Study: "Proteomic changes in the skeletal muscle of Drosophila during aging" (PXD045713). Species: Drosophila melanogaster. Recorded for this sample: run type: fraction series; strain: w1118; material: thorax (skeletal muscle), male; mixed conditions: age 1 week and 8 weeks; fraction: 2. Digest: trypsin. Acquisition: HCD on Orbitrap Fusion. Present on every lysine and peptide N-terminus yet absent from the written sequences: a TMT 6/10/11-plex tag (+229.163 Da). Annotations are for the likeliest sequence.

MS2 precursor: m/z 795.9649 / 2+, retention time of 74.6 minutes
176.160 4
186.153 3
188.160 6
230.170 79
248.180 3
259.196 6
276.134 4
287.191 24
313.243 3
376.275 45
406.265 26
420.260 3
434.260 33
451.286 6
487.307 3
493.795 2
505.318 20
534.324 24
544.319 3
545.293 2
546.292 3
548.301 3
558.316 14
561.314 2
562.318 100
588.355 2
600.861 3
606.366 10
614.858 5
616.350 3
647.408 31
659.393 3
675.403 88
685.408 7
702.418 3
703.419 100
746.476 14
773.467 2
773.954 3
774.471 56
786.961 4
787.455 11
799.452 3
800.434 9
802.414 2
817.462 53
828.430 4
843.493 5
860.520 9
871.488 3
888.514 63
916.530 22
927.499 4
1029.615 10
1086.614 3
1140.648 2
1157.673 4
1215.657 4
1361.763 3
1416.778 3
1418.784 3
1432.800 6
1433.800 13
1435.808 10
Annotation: 230.170 [tag ion], 259.196 [a1], 276.134 [FQ internal], 287.191 [b1], 376.275 [y1], 406.265 [a2], 434.260 [b2], 487.307 [y2-H2O], 505.318 [y2], 534.324 [a3], 545.293 [b3-NH3], 562.318 [b3], 588.355 [y3-H2O], 606.366 [y3], 647.408 [a4], 675.403 [b4], 685.408 [y4-H2O], 703.419 [y4], 746.476 [a5], 774.471 [b5], 786.961 [prec-H2O^2], 787.455 [prec-NH3^2], 799.452 [y5-H2O], 800.434 [y5-NH3], 817.462 [y5], 860.520 [a6], 871.488 [b6-NH3], 888.514 [b6], 916.530 [y6], 1029.615 [y7], 1086.614 [b8], 1140.648 [y8-NH3], 1157.673 [y8], 1215.657 [b9]
Top candidate: GFQLVNPTEK
Confidence: 0.99
Other contenders: none
Formula: C67[13C]8H121N15[15N]2O20; Monoisotopic mass: 1589.9183 Da; Cleavages seen: 9 of 9; Protein's organism: Drosophila melanogaster